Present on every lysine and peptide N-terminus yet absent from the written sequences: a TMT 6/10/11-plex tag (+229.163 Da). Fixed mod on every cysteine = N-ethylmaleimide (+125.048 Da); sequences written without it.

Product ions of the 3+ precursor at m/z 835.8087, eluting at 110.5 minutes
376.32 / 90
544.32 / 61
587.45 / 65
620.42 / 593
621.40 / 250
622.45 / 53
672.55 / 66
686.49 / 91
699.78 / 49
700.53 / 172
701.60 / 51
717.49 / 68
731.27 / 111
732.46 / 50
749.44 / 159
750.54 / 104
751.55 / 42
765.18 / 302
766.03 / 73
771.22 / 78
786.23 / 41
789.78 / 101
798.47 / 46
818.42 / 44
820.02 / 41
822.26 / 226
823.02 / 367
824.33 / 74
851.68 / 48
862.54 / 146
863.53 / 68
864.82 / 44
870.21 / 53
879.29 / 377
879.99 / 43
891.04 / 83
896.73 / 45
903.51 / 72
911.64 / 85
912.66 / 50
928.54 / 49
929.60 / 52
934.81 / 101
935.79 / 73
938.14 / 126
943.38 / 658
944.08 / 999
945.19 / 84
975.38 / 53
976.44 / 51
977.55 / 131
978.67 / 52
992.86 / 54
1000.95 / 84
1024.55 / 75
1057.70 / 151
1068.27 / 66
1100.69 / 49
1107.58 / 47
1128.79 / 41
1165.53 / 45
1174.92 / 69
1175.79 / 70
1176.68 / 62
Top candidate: KIPNPD[Dehydrated]FFEDLEPFK
Estimated confidence: about even
Could also be: KIPNPDFFE[Dehydrated]DLEPFK, less likely
The site of the modification is ambiguous.
From protein: Calnexin (Canx, P35564)
Protein positions: 402-416
Taxon: Mus musculus
Observed mass: 2504.404 Da
Peaks accounted for under the best match: 376.32 -> y(1) | 587.45 -> b(1) | 620.42 -> y(3) | 621.40 -> y(3) isotope | 672.55 -> a(2) | 700.53 -> b(2) or b(8) 2+ | 749.44 -> y(4) | 765.18 -> b(9) 2+ | 822.26 -> b(10) 2+ | 862.54 -> y(5) | 863.53 -> y(5) isotope | 879.29 -> b(11) 2+ | 903.51 -> y(13) 2+ | 911.64 -> b(4) | 912.66 -> b(4) isotope | 943.38 -> b(12) 2+ | 977.55 -> y(6) | 978.67 -> y(6) isotope

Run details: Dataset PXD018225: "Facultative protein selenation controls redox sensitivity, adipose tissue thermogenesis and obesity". organism=Mus musculus. Enzymatic digestion was performed using trypsin. MS/MS on LTQ Orbitrap Velos, fragmentation by CID. Low-resolution MS/MS; allow 0.5 m/z on fragment masses.